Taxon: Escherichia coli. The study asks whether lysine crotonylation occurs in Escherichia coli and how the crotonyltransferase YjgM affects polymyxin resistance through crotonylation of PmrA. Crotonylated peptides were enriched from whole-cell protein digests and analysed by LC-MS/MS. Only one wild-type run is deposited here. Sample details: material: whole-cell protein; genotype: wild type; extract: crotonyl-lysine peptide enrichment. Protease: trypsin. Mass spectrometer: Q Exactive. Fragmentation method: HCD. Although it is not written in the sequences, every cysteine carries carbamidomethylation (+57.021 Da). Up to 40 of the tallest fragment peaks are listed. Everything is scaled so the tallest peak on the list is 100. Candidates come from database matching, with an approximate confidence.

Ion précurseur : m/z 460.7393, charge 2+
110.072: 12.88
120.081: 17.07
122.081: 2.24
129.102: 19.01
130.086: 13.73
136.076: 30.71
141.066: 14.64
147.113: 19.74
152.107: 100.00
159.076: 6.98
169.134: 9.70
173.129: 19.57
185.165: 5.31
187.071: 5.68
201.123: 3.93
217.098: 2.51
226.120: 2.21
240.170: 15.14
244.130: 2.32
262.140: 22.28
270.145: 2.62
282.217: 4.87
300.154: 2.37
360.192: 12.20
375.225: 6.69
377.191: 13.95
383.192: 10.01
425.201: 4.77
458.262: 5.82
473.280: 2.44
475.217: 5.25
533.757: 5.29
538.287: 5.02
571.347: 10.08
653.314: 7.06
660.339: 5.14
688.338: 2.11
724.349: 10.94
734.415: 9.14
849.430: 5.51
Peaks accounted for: [(136.076, "imm. Y"), (262.140, "y2"), (147.113, "y1"), (129.102, "y1-H2O"), (240.170, "a2"), (130.086, "y1-NH3"), (724.349, "y6"), (383.192, "b3"), (169.134, "a1"), (653.314, "y5"), (538.287, "y4"), (425.201, "y3"), (300.154, "int. ADL"), (244.130, "y2-H2O")]
Shortlist:
1) K[+68.0262]ADLYDK (99%)
Mods: crotonylation on K1 | Chemical formula: C42H65N9O14 | Explained intensity: 38% | Bonds covered: 6 of 6 | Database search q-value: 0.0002 | From protein: GMP synthase [glutamine-hydrolyzing] (guaA, P64295) | Position in protein: 437-443 | Organism: Escherichia coli | Precursor neutral mass: 919.464 Da